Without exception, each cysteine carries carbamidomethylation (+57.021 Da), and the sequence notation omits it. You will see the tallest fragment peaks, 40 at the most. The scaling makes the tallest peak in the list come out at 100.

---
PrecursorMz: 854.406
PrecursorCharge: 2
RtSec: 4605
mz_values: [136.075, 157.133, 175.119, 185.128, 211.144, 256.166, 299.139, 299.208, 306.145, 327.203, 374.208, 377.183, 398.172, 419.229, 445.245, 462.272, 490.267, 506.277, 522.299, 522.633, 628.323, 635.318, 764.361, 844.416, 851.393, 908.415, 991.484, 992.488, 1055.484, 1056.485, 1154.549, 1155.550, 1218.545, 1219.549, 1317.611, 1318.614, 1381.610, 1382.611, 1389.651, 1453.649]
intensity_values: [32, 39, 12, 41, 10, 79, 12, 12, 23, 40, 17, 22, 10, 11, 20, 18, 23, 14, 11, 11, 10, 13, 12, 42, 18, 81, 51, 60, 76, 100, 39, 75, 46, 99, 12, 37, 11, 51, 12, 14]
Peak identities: y1 = 175.119, y4 = 506.277, y5 = 635.318, y6 = 764.361, y7 = 851.393, y8 = 908.415, y9 = 1055.484, y10 = 1218.545, y11 = 1381.610, b2 = 185.128, b3 = 256.166, b4 = 327.203, b5 = 490.267, y8-CH4SO = 844.416, y9-CH4SO = 991.484, y10-CH4SO = 1154.549, y11-CH4SO = 1317.611, a2 = 157.133, a4 = 299.208, a5 = 462.272, internal AAY = 306.145, internal AYY = 398.172, internal LAAY = 419.229, Y immonium = 136.075, y9-CH4SO 13C = 992.488, y9 13C = 1056.485
Possible peptides: {"ALAAYYFGSEEAM[Oxidation]IR": "99%"}
Mods: oxidation on M13; Molecular formula: C77H114N18O24S; Theoretical neutral mass: 1706.7974 Da; Cleavages seen: 11 of 14; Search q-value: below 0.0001; Observed mass: 1706.797 Da

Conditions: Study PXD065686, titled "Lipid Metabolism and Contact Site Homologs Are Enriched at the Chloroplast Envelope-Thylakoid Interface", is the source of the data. The material is from Lathyrus oleraceus. Conditions of this sample: material: chloroplast membrane fraction; extract: sucrose gradient membrane fraction, in-gel tryptic digest. Digestion enzyme: trypsin. Instrument for these spectra: Orbitrap Eclipse.